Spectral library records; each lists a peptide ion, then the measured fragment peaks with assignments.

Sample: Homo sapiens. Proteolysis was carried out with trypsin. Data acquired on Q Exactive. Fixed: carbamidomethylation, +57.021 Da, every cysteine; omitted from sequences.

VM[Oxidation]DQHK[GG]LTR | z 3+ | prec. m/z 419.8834
```
1229.107 : 103
768.441 : 89 y5
745.429 : 98
743.027 : 65
716.347 : 68
631.384 : 290 y4
579.787 : 321 y8^2
562.075 : 83
551.779 : 106
547.788 : 453 y8-64^2
539.287 : 73
536.841 : 77
506.268 : 285 y7^2
448.752 : 74 y6^2
440.244 : 227 y6-17^2
439.750 : 121 y6-18^2
402.884 : 249
401.881 : 78
398.551 : 165 precursor-64^3
389.249 : 234 y3
384.727 : 115 y5^2
379.882 : 66
376.927 : 84
362.136 : 72 b3
325.902 : 244
324.872 : 125
323.904 : 108
308.898 : 232
307.892 : 118
291.797 : 59
276.165 : 186 y2
272.171 : 135
183.112 : 69 b2-64
175.118 : 157 y1
167.034 : 121
166.086 : 279
161.572 : 56
149.023 : 999
130.087 : 58
129.102 : 66
115.050 : 60
110.071 : 137 Imm-H
102.055 : 55
101.071 : 95 Imm-Q
```
Certainty: 99%